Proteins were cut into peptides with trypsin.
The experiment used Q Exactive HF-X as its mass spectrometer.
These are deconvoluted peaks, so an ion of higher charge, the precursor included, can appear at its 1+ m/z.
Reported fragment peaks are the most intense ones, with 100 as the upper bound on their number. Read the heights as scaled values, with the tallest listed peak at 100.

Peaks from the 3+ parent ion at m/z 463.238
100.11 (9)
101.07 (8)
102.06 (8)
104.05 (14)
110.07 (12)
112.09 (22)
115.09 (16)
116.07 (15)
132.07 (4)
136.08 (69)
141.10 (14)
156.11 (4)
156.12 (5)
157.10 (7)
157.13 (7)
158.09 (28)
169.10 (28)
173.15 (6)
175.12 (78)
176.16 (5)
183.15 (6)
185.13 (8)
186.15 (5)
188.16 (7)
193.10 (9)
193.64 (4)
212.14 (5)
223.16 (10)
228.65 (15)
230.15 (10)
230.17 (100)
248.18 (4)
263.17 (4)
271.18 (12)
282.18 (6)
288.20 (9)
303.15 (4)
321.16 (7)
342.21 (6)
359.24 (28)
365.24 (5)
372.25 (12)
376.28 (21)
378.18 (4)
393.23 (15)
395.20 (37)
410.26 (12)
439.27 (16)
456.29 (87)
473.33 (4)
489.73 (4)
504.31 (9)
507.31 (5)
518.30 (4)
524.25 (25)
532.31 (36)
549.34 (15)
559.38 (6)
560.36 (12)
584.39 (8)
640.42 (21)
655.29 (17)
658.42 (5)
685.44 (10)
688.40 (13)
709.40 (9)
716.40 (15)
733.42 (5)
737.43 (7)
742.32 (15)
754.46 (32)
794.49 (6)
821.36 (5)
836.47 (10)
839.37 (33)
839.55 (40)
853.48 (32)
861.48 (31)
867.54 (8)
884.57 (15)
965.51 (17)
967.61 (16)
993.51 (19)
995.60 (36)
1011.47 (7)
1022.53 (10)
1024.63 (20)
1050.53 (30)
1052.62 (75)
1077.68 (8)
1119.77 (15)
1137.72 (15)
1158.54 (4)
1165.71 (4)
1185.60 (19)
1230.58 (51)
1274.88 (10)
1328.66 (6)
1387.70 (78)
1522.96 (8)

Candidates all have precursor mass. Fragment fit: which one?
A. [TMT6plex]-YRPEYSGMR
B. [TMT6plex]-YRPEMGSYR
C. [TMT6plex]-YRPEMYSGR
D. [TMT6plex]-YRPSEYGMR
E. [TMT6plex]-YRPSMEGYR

Answer: E

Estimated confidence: confident, 99%
Fragment matches: imm. E = 102.06; imm. M = 104.05; imm. R-NH3 = 112.09; imm. Y = 136.08; y1-NH3 = 158.09; y1 = 175.12; cleaved tag = 230.17; y2-NH3 = 321.16; a1 = 365.24; y3-NH3 = 378.18; b1 = 393.23; y3 = 395.20; y8-NH3^2 = 489.73; y4 = 524.25; b2-NH3 = 532.31; b2 = 549.34; y5 = 655.29; b4-NH3 = 716.40; b4 = 733.42; y6 = 742.32; y7-H2O = 821.36; y7 = 839.37; a6 = 965.51; b6 = 993.51; a7 = 1022.53; b7 = 1050.53; prec = 1387.70